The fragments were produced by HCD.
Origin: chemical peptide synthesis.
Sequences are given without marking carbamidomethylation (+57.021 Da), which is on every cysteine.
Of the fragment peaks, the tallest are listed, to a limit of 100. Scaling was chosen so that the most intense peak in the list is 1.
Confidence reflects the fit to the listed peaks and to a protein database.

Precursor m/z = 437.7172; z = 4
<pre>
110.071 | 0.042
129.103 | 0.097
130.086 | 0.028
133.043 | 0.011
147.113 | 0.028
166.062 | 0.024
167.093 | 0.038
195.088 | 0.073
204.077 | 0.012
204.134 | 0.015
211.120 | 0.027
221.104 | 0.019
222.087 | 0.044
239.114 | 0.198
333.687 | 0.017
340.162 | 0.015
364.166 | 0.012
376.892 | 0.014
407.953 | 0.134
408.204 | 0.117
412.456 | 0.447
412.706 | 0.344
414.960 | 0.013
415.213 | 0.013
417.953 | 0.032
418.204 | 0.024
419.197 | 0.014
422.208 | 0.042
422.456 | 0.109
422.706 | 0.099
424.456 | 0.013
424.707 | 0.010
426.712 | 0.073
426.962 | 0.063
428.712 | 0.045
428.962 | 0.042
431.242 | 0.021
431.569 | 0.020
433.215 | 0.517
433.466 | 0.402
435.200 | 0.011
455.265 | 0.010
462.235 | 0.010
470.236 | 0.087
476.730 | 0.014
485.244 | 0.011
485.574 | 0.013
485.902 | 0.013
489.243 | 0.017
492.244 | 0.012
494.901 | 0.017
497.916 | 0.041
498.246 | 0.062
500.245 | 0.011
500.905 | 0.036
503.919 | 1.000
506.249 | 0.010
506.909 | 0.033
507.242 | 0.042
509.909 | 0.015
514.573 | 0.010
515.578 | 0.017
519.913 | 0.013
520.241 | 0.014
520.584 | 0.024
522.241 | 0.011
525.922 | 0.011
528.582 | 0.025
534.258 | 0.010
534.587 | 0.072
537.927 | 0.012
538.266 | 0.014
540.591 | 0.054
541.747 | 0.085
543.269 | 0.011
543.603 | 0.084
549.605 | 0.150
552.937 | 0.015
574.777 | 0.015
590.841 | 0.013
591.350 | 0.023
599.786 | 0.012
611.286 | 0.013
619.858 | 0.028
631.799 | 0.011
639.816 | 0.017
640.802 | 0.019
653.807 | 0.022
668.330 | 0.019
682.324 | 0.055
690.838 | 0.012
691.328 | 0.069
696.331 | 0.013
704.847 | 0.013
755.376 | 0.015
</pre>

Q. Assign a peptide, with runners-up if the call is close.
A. THTGIRPFRCSACGK
Match probability: 99%

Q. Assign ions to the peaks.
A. 147.113 -> y1; 204.134 -> y2; 364.166 -> y3; 435.200 -> y4; 541.747 -> y9^2; 704.847 -> y12^2; 470.236 -> y12^3; 755.376 -> y13^2; 503.919 -> y13^3; 549.605 -> y14^3; 412.456 -> y14^4; 239.114 -> b2; 340.162 -> b3; 333.687 -> b6^2; 462.235 -> b12^3; 515.578 -> b13^3; 534.587 -> b14^3; 129.103 -> y1-H2O; 130.086 -> y1-NH3; 611.286 -> y10-NH3^2; 696.331 -> y12-NH3^2; 221.104 -> b2-H2O; 211.120 -> a2; 433.215 -> prec-H2O^4; 433.466 -> prec-NH3^4; 110.071 -> imm. H; 133.043 -> imm. C(cam); 412.706 -> y14^4+i